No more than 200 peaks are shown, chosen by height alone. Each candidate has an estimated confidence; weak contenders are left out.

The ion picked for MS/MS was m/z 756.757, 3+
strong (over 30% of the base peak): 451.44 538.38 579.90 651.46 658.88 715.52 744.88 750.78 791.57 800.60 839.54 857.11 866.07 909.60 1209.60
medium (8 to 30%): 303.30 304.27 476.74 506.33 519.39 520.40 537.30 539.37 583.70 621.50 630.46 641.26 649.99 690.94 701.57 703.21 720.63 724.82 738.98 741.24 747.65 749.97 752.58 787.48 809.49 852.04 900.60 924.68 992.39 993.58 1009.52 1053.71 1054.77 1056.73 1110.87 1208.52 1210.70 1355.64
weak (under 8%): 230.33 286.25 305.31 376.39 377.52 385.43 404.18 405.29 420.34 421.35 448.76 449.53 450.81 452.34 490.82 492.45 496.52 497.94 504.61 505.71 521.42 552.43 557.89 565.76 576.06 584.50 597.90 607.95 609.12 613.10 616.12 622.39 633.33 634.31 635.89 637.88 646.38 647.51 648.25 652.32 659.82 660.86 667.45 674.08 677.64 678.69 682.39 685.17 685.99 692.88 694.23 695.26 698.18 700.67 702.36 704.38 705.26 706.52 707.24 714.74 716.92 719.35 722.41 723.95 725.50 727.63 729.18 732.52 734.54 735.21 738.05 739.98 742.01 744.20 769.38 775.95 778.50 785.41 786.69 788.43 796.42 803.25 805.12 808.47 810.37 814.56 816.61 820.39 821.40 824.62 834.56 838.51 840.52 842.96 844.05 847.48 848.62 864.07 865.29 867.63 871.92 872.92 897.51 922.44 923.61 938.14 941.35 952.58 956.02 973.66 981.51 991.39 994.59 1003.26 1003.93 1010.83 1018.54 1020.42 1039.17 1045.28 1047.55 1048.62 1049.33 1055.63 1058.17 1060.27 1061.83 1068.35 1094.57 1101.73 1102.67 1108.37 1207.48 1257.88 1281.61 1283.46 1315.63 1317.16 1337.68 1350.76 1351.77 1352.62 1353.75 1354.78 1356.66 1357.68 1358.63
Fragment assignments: 451.44 y(1), 452.34 y(1) M+1, 476.74 y(6)++, 506.33 b(6)++, 538.38 y(2), 539.37 y(2) M+1, 579.90 b(7)++, 621.50 b(8)-H2O++, 630.46 b(8)++, 641.26 b(3), 649.99 b(9)-H2O++, 651.46 y(3), 652.32 y(3) M+1, 658.88 b(9)++, 715.52 b(10)++, 752.58 y(4), 769.38 b(4), 800.60 b(12)-H2O++, 809.49 b(12)++, 839.54 y(5), 840.52 y(5) M+1, 857.11 b(13)-H2O++, 866.07 b(13)++, 900.60 b(14)-H2O++, 909.60 b(14)++, 952.58 y(6), 993.58 b(6)-H2O, 1009.52 y(7), 1110.87 y(8)
Leading candidate: [TMTpro]-AQHQQNFTGLSTLSK[TMTpro] 0.99
Formula: C87[13C]14H164N24[15N]4O30; Calculated mass: 2267.2519 Da; Matched intensity: 47%; Bond coverage: 11 of 14; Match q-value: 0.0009; Taxon: Homo sapiens; Neutral mass: 2267.249 Da; Stretches of unproven order: A1-H3, Q5-N6

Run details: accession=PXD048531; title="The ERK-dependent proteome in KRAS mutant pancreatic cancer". The sample under study is from Homo sapiens. Conditions of this sample: material: cultured cells; health: pancreatic ductal adenocarcinoma (KRAS mutant); extract: total peptides (global proteome); multiplexed conditions: SCH772984 1 uM vs vehicle (DMSO), 1 h and 24 h; fraction: 15. Proteolysis: trypsin. Spectra were acquired by CID fragmentation; the instrument was Orbitrap Fusion Lumos. MS2 resolution: low (0.5 m/z tolerance).